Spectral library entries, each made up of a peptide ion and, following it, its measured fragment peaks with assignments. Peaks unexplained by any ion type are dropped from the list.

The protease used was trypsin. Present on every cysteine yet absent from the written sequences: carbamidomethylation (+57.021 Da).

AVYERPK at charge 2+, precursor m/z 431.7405
692.375 (100) (y5),
862.481 (56) (precursor),
529.307 (15) (y4),
143.116 (10) (a2),
675.348 (6) (y5-17),
171.113 (6) (b2),
136.074 (5) (Y immonium),
791.443 (4) (y6),
265.162 (2) (y4^2+),
147.113 (2) (y1),
619.317 (2) (b5),
244.161 (2) (y2),
512.274 (2) (y4-17),
400.264 (2) (y3)
Estimated confidence: 99%

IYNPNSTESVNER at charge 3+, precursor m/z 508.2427
604.308 (100) (y5),
249.162 (45) (a2),
175.121 (43) (y1),
517.279 (36) (y4),
391.199 (31) (b3),
401.174 (21) (y3-17),
418.208 (21) (y3),
715.343 (19) (y6-18),
834.398 (15) (y7),
277.155 (15) (b2),
287.136 (15) (y2-17),
304.160 (12) (y2),
921.418 (12) (y8),
602.283 (10) (b5),
671.317 (10) (b6-18),
157.107 (9) (y1-18),
586.297 (9) (y5-18)
Estimated confidence: 99%

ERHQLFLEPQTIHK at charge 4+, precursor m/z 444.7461
551.268 (100) (b4),
86.099 (98) (L/I immonium),
284.174 (98) (y2),
423.211 (71) (b3),
266.160 (62) (y2-18),
286.154 (38) (b2),
332.680 (35) (b5^2+),
723.412 (35) (y6),
397.254 (29) (y3),
647.314 (29) (b5-17),
609.327 (27) (y5-17),
793.412 (27) (b6-18),
533.253 (20) (b4-18),
906.482 (20) (b7-18),
518.274 (18) (b8-18^2+),
646.331 (18) (b5-18)
Estimated confidence: 99%